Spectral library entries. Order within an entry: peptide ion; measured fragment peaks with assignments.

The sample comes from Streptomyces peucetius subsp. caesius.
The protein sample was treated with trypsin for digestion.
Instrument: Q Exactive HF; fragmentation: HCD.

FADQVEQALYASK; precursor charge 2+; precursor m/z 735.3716
[110.072]=91
[120.081]=1000 = imm. F
[129.066]=54
[129.103]=205 = y1-H2O
[130.087]=77 = y1-NH3
[133.061]=111
[136.076]=114 = imm. Y
[143.118]=53
[147.113]=87 = y1
[159.077]=52 = internal AS
[175.119]=123
[183.112]=61
[187.071]=55 = internal AD
[191.118]=382 = a2
[200.139]=58
[201.123]=71
[219.113]=314 = b2
[234.145]=207 = y2
[240.134]=79
[244.093]=241 = internal DQ
[246.155]=50
[301.491]=66
[305.182]=208 = y3
[311.136]=60 = internal EQA-H2O
[315.130]=107 = internal ADQ
[329.146]=65 = internal EQA
[334.140]=147 = b3
[343.163]=56 = internal DQV
[351.166]=133
[462.200]=120 = b4
[468.247]=273 = y4
[581.326]=127 = y5
[652.365]=192 = y6
[763.394]=73 = y7-NH3
[780.431]=120 = y7
[891.454]=60 = y8-H2O
[909.466]=410 = y8
[1008.541]=193 = y9
[1119.557]=59 = y10-NH3
[1251.619]=62 = y11
Reliability: almost certain

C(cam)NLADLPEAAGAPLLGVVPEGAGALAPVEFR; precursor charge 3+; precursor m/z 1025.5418
[211.144]=146 = internal LP
[227.103]=111 = internal PE
[275.080]=99 = b2
[284.124]=110 = internal PEG
[298.139]=80 = internal PEA
[301.503]=68
[322.186]=161 = y2
[324.229]=82 = internal PLL
[355.160]=69 = internal PEGA
[381.249]=99 = internal PLLG
[388.164]=101 = b3
[455.225]=52
[480.316]=77 = internal PLLGV
[497.236]=66 = internal PEAAGA
[556.754]=86
[574.229]=81 = b5
[579.385]=63 = internal PLLGVV
[592.276]=55
[647.349]=325 = y5
[657.345]=74 = y13^2+
[670.288]=79 = b6-NH3
[687.310]=91 = b6
[718.388]=209 = y6
[831.476]=138 = y7
[862.506]=55
[902.505]=50 = y8
[959.537]=214 = y9
[960.520]=66
[976.538]=49
[1030.556]=64 = y10
[1055.486]=53 = b10
[1087.594]=186 = y11
[1166.514]=57 = b12-NH3
[1183.547]=190 = b12
[1184.535]=91
[1216.629]=77 = y12
[1313.685]=1000 = y13
[1412.766]=126 = y14
[1413.737]=85
[1569.828]=64
Reliability: almost certain

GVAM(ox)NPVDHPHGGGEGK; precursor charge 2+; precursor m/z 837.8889
[129.102]=380 = a2
[138.054]=146
[157.098]=241 = b2
[181.062]=123
[204.133]=219 = y2
[219.079]=224 = internal AM(ox)
[225.286]=338
[228.134]=615 = b3
[236.108]=201
[244.164]=348
[262.085]=239 = internal M(ox)N
[333.122]=148 = internal AM(ox)N
[354.167]=120
[375.171]=173 = b4
[468.493]=136
[472.187]=137 = b5-NH3
[504.239]=504 = y6
[593.783]=233 = y12^2+
[601.731]=122
[641.300]=287 = y7
[720.338]=198 = y8-H2O
[738.355]=812 = y8
[797.371]=173
[805.882]=365 = prec-CH4SO^2+
[829.389]=144 = prec-NH3^2+
[857.390]=168 = y9-H2O
[873.421]=136 = b9-CH4SO
[875.403]=375 = y9
[990.428]=187 = y10
[1089.520]=144 = y11
[1168.536]=159 = y12-H2O
[1186.565]=1000 = y12
[1300.589]=205 = y13
Reliability: almost certain

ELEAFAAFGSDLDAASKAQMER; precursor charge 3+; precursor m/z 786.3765
[175.119]=594 = y1
[191.118]=371 = internal AF-CO
[197.129]=756
[201.087]=551 = internal EA
[201.123]=348 = internal DL-CO
[215.140]=1000 = a2
[219.114]=442 = internal AF
[225.124]=595 = b2-H2O
[229.119]=193 = internal DL
[235.118]=201
[243.134]=427 = b2
[284.124]=244
[290.150]=376 = internal AFA
[298.140]=340
[354.167]=781 = b3-H2O
[372.178]=189 = b3
[397.208]=202
[425.203]=504 = b4-H2O
[435.202]=183 = y3
[571.804]=205
[572.287]=208
[634.298]=464 = y5
[671.428]=419
[739.850]=466 = y14^2+
[754.491]=200
[795.396]=189
[813.380]=366 = y15^2+
[848.905]=306 = y16^2+
[849.416]=757 = y7
[884.418]=304 = y17^2+
[920.464]=506 = y8
[958.451]=205
[980.539]=192
[991.500]=636 = y9
[1044.542]=216
[1106.520]=627 = y10
[1142.595]=391
[1219.596]=248 = y11
[1334.638]=217 = y12
[1478.699]=351 = y14
Reliability: almost certain

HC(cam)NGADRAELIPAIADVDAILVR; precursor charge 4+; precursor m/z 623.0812
[175.120]=362 = y1
[183.150]=224 = internal IP-CO
[185.129]=86 = internal AI
[185.165]=104 = internal LV-CO
[187.071]=78 = internal AD
[187.108]=162 = internal DV-CO
[211.145]=92 = internal IP
[213.160]=80 = internal LV
[215.103]=80 = internal DV
[239.094]=81
[274.188]=113 = y2
[282.182]=83 = internal IPA
[298.098]=118 = b2
[300.155]=188 = internal IAD
[370.246]=67 = y3-NH3
[387.271]=266 = y3
[455.213]=68
[468.246]=288 = internal PAIAD
[500.356]=223 = y4
[506.207]=165 = b9^2+
[548.749]=95
[562.749]=491 = b10^2+
[571.395]=628 = y5
[605.294]=148
[619.291]=1000 = b11^2+
[667.817]=127 = b12^2+
[686.423]=874 = y6
[694.387]=106
[703.335]=617 = b13^2+
[760.375]=69
[785.489]=212 = y7
[852.898]=67
[853.411]=129
[900.517]=388 = y8
[971.550]=250 = y9
[1037.530]=247
[1124.481]=83 = b10
[1125.491]=94 = b10 isotope
[1209.579]=75 = a11
[1237.570]=315 = b11
Reliability: almost certain